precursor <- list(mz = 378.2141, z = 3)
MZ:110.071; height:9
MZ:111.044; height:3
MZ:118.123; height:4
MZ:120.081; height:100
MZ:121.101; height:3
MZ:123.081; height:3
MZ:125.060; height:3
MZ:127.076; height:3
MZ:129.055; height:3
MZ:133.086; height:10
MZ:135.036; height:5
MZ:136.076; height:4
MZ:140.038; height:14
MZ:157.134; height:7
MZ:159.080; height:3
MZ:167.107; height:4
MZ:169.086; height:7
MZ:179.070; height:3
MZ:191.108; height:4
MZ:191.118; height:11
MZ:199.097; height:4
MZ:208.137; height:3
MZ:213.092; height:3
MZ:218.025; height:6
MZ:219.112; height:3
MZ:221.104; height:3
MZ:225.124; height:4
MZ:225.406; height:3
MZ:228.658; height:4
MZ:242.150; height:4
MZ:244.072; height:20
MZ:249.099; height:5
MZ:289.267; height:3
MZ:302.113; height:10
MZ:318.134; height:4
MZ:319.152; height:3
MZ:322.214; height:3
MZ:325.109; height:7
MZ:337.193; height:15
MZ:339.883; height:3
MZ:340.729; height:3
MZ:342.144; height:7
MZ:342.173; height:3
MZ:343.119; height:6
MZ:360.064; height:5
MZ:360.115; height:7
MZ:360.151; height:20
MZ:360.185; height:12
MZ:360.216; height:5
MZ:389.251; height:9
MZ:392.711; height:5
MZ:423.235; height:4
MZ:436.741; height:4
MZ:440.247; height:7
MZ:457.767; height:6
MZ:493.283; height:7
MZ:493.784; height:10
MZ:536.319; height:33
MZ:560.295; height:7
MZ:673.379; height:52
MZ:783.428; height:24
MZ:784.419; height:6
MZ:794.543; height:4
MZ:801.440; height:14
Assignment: FALQHFTRL
P(correct): 0.99
Modifications: none; Chemical formula: C54H81N15O12; Monoisotopic mass: 1131.6189 Da; Precursor mass error: +1.4 ppm; Matched intensity: 51%; Protein: cAMP-dependent protein kinase type II-beta regulatory subunit (PRKAR2B, P31323); Species: Homo sapiens; Precursor neutral mass: 1131.620 Da; Stretches of unproven order: T7-L9
Annotation: y3 at 389.251, y4 at 536.319, y5 at 673.379, y5++ at 337.193, y6 at 801.440, y7++ at 457.767, y8++ at 493.283, b2 at 219.112, y6-H2O at 783.428, y6-NH3++ at 392.711, a2 at 191.118, int. LQ at 242.150, immonium H at 110.071, immonium F at 120.081

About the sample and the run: The sample was taken from Homo sapiens. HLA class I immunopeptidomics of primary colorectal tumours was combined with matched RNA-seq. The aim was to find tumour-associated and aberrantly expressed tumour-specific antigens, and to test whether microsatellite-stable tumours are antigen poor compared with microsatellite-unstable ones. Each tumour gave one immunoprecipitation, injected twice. The spectra come from peptides that were not subjected to protease digestion. The measurements were made on Orbitrap Ascend.